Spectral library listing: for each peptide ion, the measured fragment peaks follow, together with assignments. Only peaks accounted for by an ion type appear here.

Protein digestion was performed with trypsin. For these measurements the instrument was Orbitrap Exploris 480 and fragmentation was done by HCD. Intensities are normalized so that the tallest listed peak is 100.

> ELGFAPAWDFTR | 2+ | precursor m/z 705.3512
[892.437, 100] "y7", [963.473, 32] "y8", [120.081, 27] "imm(F)", [1167.566, 27] "y10", [215.140, 25] "a2"
[446.722, 15] "y7 2+", [225.125, 10] "b2-H2O", [724.347, 9] "y5", [423.237, 8] "y3", [795.380, 8] "y6"
[429.217, 7] "b4-H2O", [177.103, 7] "internal GF-CO", [300.157, 7] "b3", [243.135, 6] "b2", [1110.542, 6] "y9"
[538.265, 5] "y4", [205.098, 5] "internal GF", [482.241, 5] "y8 2+", [169.098, 3] "internal AP", [500.254, 3] "b5-H2O"
[276.136, 3] "internal GFA", [318.182, 3] "internal LGF", [175.121, 3] "y1", [282.146, 3] "b3-H2O", [875.413, 3] "y7-NH3"
[490.271, 2] "a5", [518.262, 2] "b5", [470.205, 2] "internal PAWD", [102.056, 1] "a1", [389.221, 1] "internal LGFA"
[141.103, 1] "internal AP-CO", [159.093, 1] "imm(W)", [219.115, 1] "internal FA", [191.119, 1] "internal FA-CO"
Certainty: 0.99

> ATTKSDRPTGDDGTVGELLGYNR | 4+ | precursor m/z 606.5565
[509.249, 100] "y4", [622.335, 50] "y5", [844.895, 41] "b17 2+", [693.322, 26] "b14-H2O 2+", [702.327, 24] "b14 2+"
[780.376, 18] "b16 2+", [452.227, 14] "y3", [102.055, 13] "imm(E)", [751.859, 12] "b15 2+", [735.423, 11] "y6"
[921.488, 10] "y8", [187.073, 10] "internal GE", [651.803, 9] "b13 2+", [901.447, 8] "b18 2+", [175.121, 8] "y1"
[835.890, 6] "b17-H2O 2+", [742.856, 6] "b15-H2O 2+", [902.437, 5] "y17-NH3 2+ isotope", [864.449, 5] "y7", [136.077, 5] "imm(Y)"
[771.373, 5] "b16-H2O 2+", [311.672, 5] "y5 2+", [901.934, 4] "y17-NH3 2+", [492.222, 4] "y4-NH3", [712.349, 4] "b21 3+"
[289.164, 3] "y2", [286.143, 3] "internal VGE", [159.078, 2] "internal TG"
Certainty: 0.99